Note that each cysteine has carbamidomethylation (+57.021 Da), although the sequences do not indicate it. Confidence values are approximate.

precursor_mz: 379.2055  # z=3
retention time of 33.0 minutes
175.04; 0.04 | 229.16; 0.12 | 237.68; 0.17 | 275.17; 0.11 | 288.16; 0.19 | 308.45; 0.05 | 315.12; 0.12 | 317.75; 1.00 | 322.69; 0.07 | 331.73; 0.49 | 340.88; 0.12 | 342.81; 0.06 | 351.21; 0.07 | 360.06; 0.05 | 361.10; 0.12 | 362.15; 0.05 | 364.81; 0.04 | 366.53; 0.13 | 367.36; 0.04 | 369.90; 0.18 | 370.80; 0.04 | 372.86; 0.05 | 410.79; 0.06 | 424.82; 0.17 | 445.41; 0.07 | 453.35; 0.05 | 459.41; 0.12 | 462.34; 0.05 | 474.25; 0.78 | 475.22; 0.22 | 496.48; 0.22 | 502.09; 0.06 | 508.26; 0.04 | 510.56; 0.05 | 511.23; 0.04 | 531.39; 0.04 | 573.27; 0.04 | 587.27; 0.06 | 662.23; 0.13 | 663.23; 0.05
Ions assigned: y(1) (175.04); y(3)++ (237.68); b(6)++ (275.17); y(2) (288.16); b(7)++ (331.73); y(9)+++ (340.88); y(5)++ (342.81); b(8)++ (424.82); y(3) (474.25); y(4) (587.27); b(7) (662.23); b(7) iso1 (663.23)
First choice: DAHAGPIWLR [confident, 99%]
PTMs: none; Calculated mass: 1134.5934 Da; Error: +1.1 ppm; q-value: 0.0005; Measured neutral mass: 1134.595 Da

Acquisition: Sample conditions: run type: standard; material: synthetic tryptic peptide pool. Mass spectrometer Orbitrap Fusion ETD, fragmentation CID. Fragment m/z values are accurate only to about 0.5. No biological sample was used; the peptides were synthesised.